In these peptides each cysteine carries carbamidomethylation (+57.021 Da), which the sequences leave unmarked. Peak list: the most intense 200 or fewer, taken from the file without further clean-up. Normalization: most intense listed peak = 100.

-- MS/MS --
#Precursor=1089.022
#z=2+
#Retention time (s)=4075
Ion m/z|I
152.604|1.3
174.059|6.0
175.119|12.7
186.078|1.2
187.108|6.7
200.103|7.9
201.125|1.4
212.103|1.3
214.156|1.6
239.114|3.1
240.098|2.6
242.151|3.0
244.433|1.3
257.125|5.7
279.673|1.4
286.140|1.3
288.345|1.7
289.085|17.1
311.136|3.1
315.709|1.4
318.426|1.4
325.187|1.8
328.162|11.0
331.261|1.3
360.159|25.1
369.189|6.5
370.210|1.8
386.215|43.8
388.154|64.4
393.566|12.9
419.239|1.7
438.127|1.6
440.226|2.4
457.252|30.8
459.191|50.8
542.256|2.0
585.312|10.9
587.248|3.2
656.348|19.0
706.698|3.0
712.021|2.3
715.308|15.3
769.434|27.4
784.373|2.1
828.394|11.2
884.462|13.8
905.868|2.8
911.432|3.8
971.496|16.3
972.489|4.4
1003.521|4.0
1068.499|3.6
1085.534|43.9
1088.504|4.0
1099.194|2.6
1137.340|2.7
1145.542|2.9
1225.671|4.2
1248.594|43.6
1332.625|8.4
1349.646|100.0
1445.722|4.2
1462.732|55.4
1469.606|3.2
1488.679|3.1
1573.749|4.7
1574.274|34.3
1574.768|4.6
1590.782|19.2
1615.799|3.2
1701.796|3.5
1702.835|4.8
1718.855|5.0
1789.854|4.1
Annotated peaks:
y1: 175.119
y3: 386.215
y4: 457.252
y5: 585.312
y6: 656.348
y7: 769.434
y8: 884.462
y9: 971.496
y10: 1085.534
y11: 1248.594
y12: 1349.646
y13: 1462.732
y14: 1590.782
y15: 1718.855
b1: 174.059
b2: 289.085
b3: 388.154
b4: 459.191
b5: 587.248
b6: 715.308
b7: 828.394
y3-NH3: 369.189
y4-NH3: 440.226
y10-NH3: 1068.499
y12-NH3: 1332.625
y14-NH3: 1573.749
b8-H2O: 911.432
a3: 360.159
internal-AQ: 200.103
internal-PN: 212.103
internal-QI-CO: 214.156
internal-QI: 242.151
internal-QQ: 257.125
internal-DVA: 286.140
internal-AQQ: 328.162
internal-QQI: 370.210
Leading candidate: (+42.01)-MDVAQQITYNSDLAQAPNR
Conf.: 0.99
Alternative assignments: nothing close
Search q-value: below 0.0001
Taxon: Schistosoma mansoni
Precursor neutral mass: 2176.029 Da

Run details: organism=Schistosoma mansoni. The sample: material: esophageal fragment; time: adult, 45 days after mouse infection. Cleavage enzyme: trypsin.